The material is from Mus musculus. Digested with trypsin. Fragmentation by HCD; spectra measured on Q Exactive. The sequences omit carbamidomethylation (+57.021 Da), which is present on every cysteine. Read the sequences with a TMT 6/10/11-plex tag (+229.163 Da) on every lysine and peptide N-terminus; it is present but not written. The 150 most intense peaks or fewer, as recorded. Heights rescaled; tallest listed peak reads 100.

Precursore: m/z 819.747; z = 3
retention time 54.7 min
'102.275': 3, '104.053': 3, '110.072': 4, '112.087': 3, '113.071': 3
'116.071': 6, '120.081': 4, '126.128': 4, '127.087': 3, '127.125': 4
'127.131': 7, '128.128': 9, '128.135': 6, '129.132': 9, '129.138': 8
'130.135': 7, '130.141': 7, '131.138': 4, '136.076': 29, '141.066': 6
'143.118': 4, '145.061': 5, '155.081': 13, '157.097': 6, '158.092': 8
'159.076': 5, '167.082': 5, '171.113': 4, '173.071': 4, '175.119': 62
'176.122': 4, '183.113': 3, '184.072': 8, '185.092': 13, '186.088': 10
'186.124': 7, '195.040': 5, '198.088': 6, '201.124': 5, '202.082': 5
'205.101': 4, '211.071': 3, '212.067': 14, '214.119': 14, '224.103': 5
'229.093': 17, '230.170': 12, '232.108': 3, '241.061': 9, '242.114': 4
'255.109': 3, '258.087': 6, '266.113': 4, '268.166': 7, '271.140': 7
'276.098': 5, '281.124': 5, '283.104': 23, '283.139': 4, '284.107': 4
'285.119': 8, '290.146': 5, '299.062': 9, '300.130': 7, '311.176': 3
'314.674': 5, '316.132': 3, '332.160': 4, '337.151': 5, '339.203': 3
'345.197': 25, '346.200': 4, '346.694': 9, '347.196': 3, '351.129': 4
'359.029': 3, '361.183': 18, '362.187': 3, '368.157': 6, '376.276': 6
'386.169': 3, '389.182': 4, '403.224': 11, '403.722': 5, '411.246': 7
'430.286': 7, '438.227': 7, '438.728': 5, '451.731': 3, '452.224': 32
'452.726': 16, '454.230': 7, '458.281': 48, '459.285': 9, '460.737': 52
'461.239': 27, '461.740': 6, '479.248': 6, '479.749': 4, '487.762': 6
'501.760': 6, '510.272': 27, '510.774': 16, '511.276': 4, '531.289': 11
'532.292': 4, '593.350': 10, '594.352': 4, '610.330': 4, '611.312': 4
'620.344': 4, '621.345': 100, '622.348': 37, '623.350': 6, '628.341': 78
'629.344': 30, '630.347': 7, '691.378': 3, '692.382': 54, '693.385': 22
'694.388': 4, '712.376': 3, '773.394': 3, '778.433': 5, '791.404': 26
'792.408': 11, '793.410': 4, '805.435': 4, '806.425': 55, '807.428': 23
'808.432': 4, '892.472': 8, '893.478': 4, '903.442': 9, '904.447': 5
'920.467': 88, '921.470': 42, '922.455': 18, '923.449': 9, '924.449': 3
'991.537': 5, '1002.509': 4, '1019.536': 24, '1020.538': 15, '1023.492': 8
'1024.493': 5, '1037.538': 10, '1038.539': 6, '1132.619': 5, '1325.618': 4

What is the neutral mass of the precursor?
With 1.00728 as the proton mass, (m/z − 1.00728) × 3 = 2456.219 Da.

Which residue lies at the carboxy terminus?
R, that is, arginine.

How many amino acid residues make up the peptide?
21 residues long.

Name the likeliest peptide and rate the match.
DLYANNVLSGGTTMYPGIADR - 99%

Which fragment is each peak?
104.053: imm(M) | 112.087: imm(R-NH3) | 126.128: tag reporter | 127.087: PG-CO internal | 127.125: tag reporter | 127.131: tag reporter | 128.128: tag reporter | 128.135: tag reporter | 129.132: tag reporter | 129.138: tag reporter | 130.135: tag reporter | 130.141: tag reporter | 131.138: tag reporter | 136.076: imm(Y) | 141.066: GT-H2O internal | 143.118: GI-CO internal | 145.061: SG internal | 155.081: PG internal | 158.092: y1-NH3 | 159.076: GT internal | 171.113: GI internal | 175.119: y1 | 176.122: y1+i | 183.113: LS-H2O internal | 184.072: SGG-H2O internal | 186.088: AN internal | 186.124: NV-CO internal | 201.124: LS internal | 202.082: SGG internal | 214.119: NV internal | 229.093: NN internal | 230.170: cleaved tag | 268.166: PGI internal | 290.146: y2 | 300.130: ANN internal | 314.674: y6^2 | 339.203: PGIA internal | 345.197: b1 | 346.200: b1+i | 361.183: y3 | 362.187: y3+i | 430.286: a2 | 454.230: PGIAD internal | 458.281: b2 | 459.285: b2+i | 531.289: y5 | 532.292: y5+i | 593.350: a3 | 594.352: a3+i | 610.330: y6-H2O | 611.312: y6-NH3 | 621.345: b3 | 622.348: b3+i | 623.350: b3+2i | 628.341: y6 | 629.344: y6+i | 630.347: y6+2i | 692.382: b4 | 693.385: b4+i | 694.388: b4+2i | 773.394: y7-H2O | 778.433: a5 | 791.404: y7 | 792.408: y7+i | 793.410: y7+2i | 806.425: b5 | 807.428: b5+i | 808.432: b5+2i | 892.472: a6 | 893.478: a6+i | 903.442: b6-NH3 | 904.447: b6-NH3+i | 920.467: b6 | 921.470: b6+i | 991.537: a7 | 1002.509: b7-NH3 | 1019.536: b7 | 1020.538: b7+i | 1023.492: y9 | 1024.493: y9+i | 1132.619: b8 | 1325.618: y13